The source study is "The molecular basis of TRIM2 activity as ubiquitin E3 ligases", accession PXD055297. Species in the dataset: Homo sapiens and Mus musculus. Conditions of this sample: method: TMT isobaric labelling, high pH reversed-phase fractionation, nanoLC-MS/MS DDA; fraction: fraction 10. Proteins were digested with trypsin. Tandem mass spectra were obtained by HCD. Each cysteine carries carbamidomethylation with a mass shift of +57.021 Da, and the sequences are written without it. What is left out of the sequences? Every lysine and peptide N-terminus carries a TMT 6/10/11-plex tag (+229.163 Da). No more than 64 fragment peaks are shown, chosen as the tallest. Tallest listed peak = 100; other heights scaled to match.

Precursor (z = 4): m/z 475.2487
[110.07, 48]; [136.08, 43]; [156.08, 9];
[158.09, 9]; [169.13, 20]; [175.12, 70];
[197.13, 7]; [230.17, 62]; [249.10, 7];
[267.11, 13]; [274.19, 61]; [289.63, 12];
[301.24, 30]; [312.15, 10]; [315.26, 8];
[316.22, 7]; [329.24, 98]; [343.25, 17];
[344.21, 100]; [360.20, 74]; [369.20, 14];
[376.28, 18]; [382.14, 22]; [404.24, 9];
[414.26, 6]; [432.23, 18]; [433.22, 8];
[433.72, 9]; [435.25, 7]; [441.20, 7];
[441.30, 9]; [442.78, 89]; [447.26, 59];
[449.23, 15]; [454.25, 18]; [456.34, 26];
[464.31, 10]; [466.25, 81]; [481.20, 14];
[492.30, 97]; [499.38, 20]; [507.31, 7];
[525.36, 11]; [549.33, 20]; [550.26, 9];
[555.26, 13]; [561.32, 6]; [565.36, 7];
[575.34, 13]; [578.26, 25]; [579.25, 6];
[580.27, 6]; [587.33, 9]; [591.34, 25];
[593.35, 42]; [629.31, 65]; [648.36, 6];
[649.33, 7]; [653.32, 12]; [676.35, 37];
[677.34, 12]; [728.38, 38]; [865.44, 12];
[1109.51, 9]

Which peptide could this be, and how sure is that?
1. VYTPVDEHVYPGHR 99%

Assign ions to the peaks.
175.12 y1
369.20 y3
466.25 y4
629.31 y5
728.38 y6
865.44 y7
433.22 y7 2+
1109.51 y9
555.26 y9 2+
653.32 y11 2+
329.24 b1
492.30 b2
593.35 b3
158.09 y1-NH3
449.23 y4-NH3
575.34 b3-H2O
301.24 a1
464.31 a2
565.36 a3
169.13 PV-CO internal
197.13 PV internal
249.10 EH-H2O internal
267.11 EH internal
312.15 PVD internal
382.14 DEH internal
441.20 PVDE internal
481.20 VDEH internal
578.26 PVDEH internal
110.07 imm(H)
136.08 imm(Y)
230.17 whole tag
433.72 y7 2+ 13C

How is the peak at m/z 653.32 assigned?
That peak, m/z 653.32, is y11 2+: the last 11 residues (PVDEHVYPGHR), charge 2+.

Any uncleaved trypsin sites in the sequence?
The peptide contains none.

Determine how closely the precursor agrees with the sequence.
With a calculated m/z of 475.2494, the error comes to -1.5 ppm.